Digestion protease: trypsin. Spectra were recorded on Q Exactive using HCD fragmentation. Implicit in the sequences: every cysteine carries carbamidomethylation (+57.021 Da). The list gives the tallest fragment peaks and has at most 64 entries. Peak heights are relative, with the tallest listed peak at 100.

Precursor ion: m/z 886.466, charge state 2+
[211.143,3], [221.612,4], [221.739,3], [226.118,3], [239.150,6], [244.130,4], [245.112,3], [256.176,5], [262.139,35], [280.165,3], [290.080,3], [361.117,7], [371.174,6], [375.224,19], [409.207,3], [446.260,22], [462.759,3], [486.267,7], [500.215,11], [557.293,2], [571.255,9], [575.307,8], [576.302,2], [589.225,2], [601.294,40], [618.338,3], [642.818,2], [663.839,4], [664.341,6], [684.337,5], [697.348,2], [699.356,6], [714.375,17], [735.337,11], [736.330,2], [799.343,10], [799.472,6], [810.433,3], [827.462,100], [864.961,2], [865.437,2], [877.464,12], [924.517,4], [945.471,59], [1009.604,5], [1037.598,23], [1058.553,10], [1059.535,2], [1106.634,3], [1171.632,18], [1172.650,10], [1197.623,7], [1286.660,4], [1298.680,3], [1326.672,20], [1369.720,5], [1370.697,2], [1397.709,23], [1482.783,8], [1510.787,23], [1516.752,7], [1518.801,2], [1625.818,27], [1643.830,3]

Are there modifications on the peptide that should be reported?
No, none.

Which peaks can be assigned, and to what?
262.139	y2 +DK
375.224	y3 +L
446.260	y4 +A
575.307	y5 +E
735.337	y6 +C
945.471	y8 +PL
1058.553	y9 +L
1171.632	y10 +L
1286.660	y11 +D
1516.752	y13 +TE
256.176	b2 +VR
486.267	b4 +TE
601.294	b5 +D
714.375	b6 +L
827.462	b7 +L
924.517	b8 +P
462.759	b8++
1037.598	b9 +L
1197.623	b10 +C
1326.672	b11 +E
663.839	b11++
1397.709	b12 +A
699.356	b12++
1510.787	b13 +L
1625.818	b14 +D
244.130	y2-H2O
245.112	y2-NH3
557.293	y5-H2O
239.150	b2-NH3
697.348	b6-NH3
810.433	b7-NH3
1009.604	a9
1298.680	a11
1369.720	a12
877.464	prec-H2O++
211.143	internal LP
290.080	internal CE
361.117	internal CEA
371.174	internal PLC
500.215	internal PLCE
571.255	internal PLCEA
684.337	internal PLCEAL
664.341	b11++ iso1

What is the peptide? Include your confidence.
  VRTEDLLPLCEALDK 99%

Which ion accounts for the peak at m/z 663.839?
The signal at m/z 663.839 corresponds to b11++, namely the first 11 residues (VRTEDLLPLCE), charge 2+.

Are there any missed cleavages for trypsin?
missed=1; after R2.

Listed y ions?
y2, y3, y4, y5, y6, y8, y9, y10, y11 and y13.

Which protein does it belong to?
Pyruvate carboxylase c-terminal domain (pycA, O67484), residues 46 to 60.